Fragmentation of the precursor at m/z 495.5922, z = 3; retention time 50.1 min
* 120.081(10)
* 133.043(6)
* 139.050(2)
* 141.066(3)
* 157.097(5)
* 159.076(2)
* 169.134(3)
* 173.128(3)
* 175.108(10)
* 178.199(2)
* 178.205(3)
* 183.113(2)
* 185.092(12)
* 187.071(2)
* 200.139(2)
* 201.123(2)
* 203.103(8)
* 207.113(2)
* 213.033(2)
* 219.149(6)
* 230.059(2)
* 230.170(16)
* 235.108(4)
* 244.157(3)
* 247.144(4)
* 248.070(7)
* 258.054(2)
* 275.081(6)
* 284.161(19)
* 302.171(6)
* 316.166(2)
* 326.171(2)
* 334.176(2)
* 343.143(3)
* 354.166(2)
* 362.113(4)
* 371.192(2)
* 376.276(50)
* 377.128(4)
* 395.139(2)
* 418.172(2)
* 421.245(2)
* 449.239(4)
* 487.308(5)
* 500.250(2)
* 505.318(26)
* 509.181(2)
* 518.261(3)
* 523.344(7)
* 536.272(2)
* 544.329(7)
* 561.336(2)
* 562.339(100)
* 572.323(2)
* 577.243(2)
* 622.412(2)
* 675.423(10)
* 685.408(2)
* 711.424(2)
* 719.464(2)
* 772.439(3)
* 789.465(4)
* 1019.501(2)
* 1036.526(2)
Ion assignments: y1 +K(+229.16) = 376.276, y2 +E = 505.318, y3 +G = 562.339, y4 +L = 675.423, y5 +N = 789.465, y7 +SC(+57.02) = 1036.526, b2 +TT = 203.103, b3 +V = 302.171, b4 +F = 449.239, b5 +S = 536.272, y2-H2O = 487.308, y2-H2O²⁺ = 244.157, y3-H2O = 544.329, y5-NH3 = 772.439, y7-NH3 = 1019.501, b2-H2O = 185.092, b3-H2O = 284.161, b5-H2O = 518.261, a2 = 175.108, a4 = 421.245, int. GE-CO = 159.076, int. TV-CO = 173.128, int. TV-H2O = 183.113, int. GE = 187.071, int. TV = 201.123, int. FS-CO = 207.113, int. VF-CO = 219.149, int. SC(+57.02)-H2O = 230.059, int. FS = 235.108, int. VF = 247.144, int. SC(+57.02) = 248.070, int. C(+57.02)N = 275.081, int. VFS-H2O = 316.166, int. VFS = 334.176, int. SC(+57.02)N = 362.113, int. FSC(+57.02)-H2O = 377.128, int. FSC(+57.02) = 395.139, int. FSC(+57.02)N = 509.181, imm F = 120.081, imm C(cam) = 133.043, intact tag = 230.170
Best hit: TTVFSC(+57.02)NLGEK(+229.16)
Confidence: high, 99%
Formula: C61[13C]4H106N15[15N]O21S; Calculated mass: 1483.7544 Da; Precursor error: +0.3 ppm; Intensity explained: 87%; Cleavages seen: 9 of 10; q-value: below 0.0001

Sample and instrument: The sample is from Mus musculus. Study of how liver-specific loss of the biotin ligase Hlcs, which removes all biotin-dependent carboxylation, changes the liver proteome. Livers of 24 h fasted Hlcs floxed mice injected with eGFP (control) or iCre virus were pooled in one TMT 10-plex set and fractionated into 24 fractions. The sample: run type: fraction series; material: liver; genotype: Hlcs floxed; time: 24 h fasted; tmt mix: eGFP-injected control and iCre-injected Hlcs liver knockout; fraction: 15. The peptides come from proteins digested with trypsin. Instrument and fragmentation method: Orbitrap Fusion Lumos, HCD.